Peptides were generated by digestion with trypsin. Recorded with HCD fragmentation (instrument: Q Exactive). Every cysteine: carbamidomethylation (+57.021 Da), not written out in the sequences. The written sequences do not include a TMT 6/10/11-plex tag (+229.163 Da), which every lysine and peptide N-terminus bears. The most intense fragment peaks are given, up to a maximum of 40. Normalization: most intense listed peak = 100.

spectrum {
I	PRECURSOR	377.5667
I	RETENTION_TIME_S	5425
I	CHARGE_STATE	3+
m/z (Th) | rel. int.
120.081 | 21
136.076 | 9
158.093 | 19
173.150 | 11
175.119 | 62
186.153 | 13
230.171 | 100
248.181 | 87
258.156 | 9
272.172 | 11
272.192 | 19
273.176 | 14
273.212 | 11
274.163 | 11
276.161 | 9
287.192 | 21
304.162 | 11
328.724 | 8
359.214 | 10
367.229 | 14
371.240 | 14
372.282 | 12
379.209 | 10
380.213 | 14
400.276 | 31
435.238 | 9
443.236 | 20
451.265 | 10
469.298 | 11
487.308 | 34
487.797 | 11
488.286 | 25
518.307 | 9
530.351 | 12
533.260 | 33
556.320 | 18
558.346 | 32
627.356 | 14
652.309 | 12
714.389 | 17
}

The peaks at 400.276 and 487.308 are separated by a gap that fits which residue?
The step is 87.032; serine (S) has residue mass 87.032 and matches it.

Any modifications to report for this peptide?
No.

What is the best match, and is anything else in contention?
GLSAIRER - secure, 99%

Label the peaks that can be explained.
intact tag: 230.17
y1: 175.12
b3: 487.31
b4: 558.35
b2: 400.28
b1: 287.19
y3-NH3: 443.24
y1-NH3: 158.09
y4-NH3: 556.32
y6-NH3: 714.39
y5-NH3: 627.36
a2: 372.28
a4: 530.35
b3-H2O: 469.30
y2: 304.16

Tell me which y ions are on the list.
y1 and y2.

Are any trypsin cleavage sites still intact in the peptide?
n = 1; after R6.

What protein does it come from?
Apolipoprotein E (APOE, P02649), residues 191 to 198.

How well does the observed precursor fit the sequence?
That is an error of +1.1 ppm, since the calculated m/z is 377.5663.